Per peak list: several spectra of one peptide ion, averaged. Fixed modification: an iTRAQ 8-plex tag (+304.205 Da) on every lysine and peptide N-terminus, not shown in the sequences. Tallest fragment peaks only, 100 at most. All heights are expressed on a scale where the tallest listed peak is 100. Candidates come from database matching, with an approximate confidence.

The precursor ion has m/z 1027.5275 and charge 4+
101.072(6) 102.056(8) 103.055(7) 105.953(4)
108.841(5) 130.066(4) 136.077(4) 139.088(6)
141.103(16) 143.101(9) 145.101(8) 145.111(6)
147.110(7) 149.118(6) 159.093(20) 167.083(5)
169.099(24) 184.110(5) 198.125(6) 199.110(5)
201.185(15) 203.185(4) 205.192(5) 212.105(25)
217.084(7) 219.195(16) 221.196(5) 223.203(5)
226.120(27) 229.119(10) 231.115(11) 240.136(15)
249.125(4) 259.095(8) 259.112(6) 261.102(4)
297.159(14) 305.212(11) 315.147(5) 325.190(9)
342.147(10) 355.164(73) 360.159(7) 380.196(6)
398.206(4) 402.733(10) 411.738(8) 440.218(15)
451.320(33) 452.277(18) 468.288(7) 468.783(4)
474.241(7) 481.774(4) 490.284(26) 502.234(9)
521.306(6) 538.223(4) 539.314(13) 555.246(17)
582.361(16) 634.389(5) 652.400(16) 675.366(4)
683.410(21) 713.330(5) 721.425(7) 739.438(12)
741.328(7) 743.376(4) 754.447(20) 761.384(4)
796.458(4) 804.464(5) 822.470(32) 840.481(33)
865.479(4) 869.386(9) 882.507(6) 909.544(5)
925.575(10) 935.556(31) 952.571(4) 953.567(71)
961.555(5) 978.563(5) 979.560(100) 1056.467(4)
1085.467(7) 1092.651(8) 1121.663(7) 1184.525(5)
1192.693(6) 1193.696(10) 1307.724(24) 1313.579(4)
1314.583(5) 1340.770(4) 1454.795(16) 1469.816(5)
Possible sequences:
- FSLSTLPAADFPNLDDWQSEVEFTLPQATMK, almost certain
Mods: only the fixed ones | Share of listed intensity explained: 77% | Protein: Beta sliding clamp (dnaN, P0A988) | Location: 106-136
Ions assigned:
mz,ion
101.072,imm. Q
102.056,imm. E
141.103,internal-PA-CO
159.093,imm. W
169.099,internal-PA
184.110,internal-PN-CO
198.125,internal-PQ-CO
212.105,internal-PN
217.084,internal-SE
226.120,internal-PQ
229.119,internal-LD
231.115,internal-FT-H2O
240.136,internal-PAA
249.125,internal-FT
297.159,internal-PQA
305.212,cleaved tag
315.147,internal-WQ
325.190,internal-PNL
355.164,internal-PAAD
360.159,internal-DFP
398.206,internal-PQAT
440.218,internal-PNLD
451.320,y1
452.277,b1
481.774,y6-NH3^2
490.284,y6^2
502.234,internal-PAADF
521.306,b2-H2O
539.314,b2
555.246,internal-PNLDD
582.361,y2
634.389,b3-H2O
652.400,b3
683.410,y3
721.425,b4-H2O
739.438,b4
741.328,internal-PNLDDW
754.447,y4
822.470,b5-H2O
840.481,b5
865.479,y5-NH3
882.507,y5
925.575,a6
935.556,b6-H2O
953.567,b6
961.555,y6-H2O
979.560,y6
1092.651,y7
1121.663,b8
1192.693,b9
1193.696,y8
1307.724,b10
1340.770,y9
1454.795,b11
1469.816,y10

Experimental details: The material is from Escherichia coli. For these spectra the fragmentation method was HCD.